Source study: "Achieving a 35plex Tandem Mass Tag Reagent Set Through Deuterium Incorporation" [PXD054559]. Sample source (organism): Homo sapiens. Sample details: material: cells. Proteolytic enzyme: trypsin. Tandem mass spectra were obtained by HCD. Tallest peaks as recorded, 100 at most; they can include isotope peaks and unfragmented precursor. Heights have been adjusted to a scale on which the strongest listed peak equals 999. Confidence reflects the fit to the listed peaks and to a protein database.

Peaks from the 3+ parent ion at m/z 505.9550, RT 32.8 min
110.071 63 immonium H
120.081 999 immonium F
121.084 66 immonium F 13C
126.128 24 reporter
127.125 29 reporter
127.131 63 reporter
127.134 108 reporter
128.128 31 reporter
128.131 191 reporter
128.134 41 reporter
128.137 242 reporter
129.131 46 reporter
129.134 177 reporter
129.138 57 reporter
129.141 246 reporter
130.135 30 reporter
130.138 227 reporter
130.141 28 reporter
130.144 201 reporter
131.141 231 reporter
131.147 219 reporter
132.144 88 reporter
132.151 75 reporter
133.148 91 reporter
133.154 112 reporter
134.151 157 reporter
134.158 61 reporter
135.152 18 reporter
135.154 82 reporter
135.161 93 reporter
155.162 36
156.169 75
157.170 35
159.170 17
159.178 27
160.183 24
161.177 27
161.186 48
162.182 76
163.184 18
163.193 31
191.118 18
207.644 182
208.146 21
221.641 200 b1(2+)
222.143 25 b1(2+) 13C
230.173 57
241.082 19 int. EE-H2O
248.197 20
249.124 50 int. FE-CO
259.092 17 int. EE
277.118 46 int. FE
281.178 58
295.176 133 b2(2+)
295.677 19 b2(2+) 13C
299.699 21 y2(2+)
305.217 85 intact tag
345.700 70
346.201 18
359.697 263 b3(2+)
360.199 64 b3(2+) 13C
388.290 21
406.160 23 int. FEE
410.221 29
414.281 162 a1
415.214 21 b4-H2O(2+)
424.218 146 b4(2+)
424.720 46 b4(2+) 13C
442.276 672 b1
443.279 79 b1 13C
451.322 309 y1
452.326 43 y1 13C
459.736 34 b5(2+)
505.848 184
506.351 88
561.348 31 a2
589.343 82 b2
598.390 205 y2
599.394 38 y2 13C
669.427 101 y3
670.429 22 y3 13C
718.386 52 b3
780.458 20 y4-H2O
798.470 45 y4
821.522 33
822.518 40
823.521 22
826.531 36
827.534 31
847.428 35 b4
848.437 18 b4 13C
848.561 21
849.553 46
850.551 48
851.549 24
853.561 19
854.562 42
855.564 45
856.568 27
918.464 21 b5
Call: (+304.21)-HFEEAFK(+304.21)
Conf.: 0.99
Also possible: -
Explained intensity: 82% | Bonds covered: 6 of 6 | Organism: Homo sapiens | Observed mass: 1514.843 Da